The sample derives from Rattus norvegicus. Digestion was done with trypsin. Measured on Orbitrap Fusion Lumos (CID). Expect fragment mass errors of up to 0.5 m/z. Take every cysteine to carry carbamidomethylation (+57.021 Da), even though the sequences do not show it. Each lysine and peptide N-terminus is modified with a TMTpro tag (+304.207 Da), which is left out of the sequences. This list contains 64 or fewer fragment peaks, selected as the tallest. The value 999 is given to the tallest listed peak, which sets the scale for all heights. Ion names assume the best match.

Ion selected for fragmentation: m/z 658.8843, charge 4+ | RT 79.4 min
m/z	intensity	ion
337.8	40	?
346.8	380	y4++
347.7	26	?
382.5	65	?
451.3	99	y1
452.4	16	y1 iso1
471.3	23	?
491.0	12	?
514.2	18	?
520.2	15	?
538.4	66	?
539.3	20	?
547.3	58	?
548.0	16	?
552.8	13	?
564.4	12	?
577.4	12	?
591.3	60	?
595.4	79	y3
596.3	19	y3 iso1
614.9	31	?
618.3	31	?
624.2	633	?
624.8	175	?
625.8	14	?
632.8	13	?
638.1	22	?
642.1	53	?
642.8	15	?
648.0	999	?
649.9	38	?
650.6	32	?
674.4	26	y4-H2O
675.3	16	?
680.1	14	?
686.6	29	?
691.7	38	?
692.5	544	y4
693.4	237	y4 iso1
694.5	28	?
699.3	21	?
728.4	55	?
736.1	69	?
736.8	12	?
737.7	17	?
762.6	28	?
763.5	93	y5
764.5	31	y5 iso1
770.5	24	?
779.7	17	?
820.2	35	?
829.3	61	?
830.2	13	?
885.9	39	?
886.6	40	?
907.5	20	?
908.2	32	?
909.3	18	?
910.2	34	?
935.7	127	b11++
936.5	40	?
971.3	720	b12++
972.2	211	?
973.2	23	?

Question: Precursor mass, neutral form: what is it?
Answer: 2631.508 Da, calculated as (m/z − 1.00728) × 4.

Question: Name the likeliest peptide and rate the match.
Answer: KTEQFEVSVNVAPGSK
Reliability: secure, 99%

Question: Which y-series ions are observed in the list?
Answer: y1, y3, y4 and y5.

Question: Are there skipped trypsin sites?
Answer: 1, after K1.